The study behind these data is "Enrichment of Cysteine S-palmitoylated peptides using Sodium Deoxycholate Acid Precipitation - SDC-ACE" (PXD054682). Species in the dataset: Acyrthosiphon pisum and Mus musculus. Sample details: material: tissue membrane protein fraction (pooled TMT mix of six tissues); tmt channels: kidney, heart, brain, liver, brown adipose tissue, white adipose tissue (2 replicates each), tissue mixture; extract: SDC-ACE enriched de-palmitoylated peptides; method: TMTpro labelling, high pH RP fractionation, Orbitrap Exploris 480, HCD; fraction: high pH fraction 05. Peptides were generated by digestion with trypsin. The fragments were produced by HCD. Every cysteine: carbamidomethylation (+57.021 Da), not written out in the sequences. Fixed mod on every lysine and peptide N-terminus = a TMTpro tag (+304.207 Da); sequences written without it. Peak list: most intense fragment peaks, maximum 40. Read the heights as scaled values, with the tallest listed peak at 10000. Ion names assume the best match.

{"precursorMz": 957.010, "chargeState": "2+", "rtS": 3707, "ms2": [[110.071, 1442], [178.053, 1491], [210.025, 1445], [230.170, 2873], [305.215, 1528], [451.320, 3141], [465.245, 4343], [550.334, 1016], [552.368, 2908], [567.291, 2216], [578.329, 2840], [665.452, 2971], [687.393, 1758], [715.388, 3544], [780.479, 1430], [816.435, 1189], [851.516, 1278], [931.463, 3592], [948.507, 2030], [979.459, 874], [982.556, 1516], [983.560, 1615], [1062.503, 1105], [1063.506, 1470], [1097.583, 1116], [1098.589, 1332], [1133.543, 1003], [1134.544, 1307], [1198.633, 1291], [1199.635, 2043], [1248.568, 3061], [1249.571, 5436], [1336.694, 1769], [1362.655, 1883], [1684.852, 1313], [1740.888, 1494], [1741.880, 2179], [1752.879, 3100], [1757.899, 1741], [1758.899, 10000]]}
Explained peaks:
  451.320 y1 +K
  552.368 y2 +T
  665.452 y3 +I
  780.479 y4 +D
  851.516 y5 +A
  982.556 y6 +M
  1097.583 y7 +D
  1198.633 y8 +T
  465.245 b1 +C
  578.329 b2 +L
  715.388 b3 +H
  816.435 b4 +T
  931.463 b5 +D
  1062.503 b6 +M
  1133.543 b7 +A
  1248.568 b8 +D
  550.334 a2
  687.393 a3
  110.071 H immonium
  305.215 intact tag
  983.560 y6 13C
  1063.506 b6 13C
  1098.589 y7 13C
  1134.544 b7 13C
What it could be:
  CLHTDMADITK (very strong)
PTMs: only the fixed ones
Chemical formula: C69[13C]14H139N17[15N]4O25S2
Cleavages seen: 10 of 10
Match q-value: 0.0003
Observed mass: 1912.005 Da